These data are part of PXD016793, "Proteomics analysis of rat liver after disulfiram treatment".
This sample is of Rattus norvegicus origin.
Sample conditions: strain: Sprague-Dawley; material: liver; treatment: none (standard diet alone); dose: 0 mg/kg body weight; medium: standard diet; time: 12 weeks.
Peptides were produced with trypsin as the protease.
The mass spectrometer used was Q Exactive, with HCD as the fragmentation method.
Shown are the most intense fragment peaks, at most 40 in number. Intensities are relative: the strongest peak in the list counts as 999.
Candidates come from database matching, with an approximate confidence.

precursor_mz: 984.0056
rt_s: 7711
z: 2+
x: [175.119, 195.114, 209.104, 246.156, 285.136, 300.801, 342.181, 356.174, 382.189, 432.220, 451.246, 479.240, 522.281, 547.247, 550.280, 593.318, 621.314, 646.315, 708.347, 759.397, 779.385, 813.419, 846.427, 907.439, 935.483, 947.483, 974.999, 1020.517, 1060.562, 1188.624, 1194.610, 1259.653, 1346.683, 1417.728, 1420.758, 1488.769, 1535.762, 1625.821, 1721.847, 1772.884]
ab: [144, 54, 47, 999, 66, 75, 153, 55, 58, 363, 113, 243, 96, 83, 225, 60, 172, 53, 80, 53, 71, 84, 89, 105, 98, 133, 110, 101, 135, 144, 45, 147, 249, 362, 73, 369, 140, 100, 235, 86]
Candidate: PPFHAASAQLTSLVDADAR
Confidence: 99%
Other contenders: none
Chemical formula: C86H135N25O28
Calculated monoisotopic mass: 1965.9908 Da
Error: +3.0 ppm
Intensity explained: 98%
Backbone bonds with an ion: 17 of 18
Source protein: Formimidoyltransferase-cyclodeaminase (Ftcd, O88618)
Taxon: Rattus norvegicus
Precursor neutral mass: 1965.997 Da
Fragment annotation:
  175.12 y1
  246.16 y2
  432.22 y4
  547.25 y5
  646.32 y6
  759.40 y7
  846.43 y8
  947.48 y9
  1060.56 y10
  1188.62 y11
  1259.65 y12
  1346.68 y13
  1417.73 y14
  1488.77 y15
  1625.82 y16
  813.42 y16^2
  1772.88 y17
  935.48 y18^2
  195.11 b2
  342.18 b3
  479.24 b4
  550.28 b5
  621.31 b6
  708.35 b7
  779.39 b8
  907.44 b9
  1020.52 b10
  1420.76 b14
  1535.76 b15
  1721.85 b17
  522.28 y10-NH3^2
  451.25 a4
  593.32 a6
  975.00 p-H2O^2
  209.10 HA internal
  285.14 FH internal
  356.17 FHA internal
  382.19 PFH internal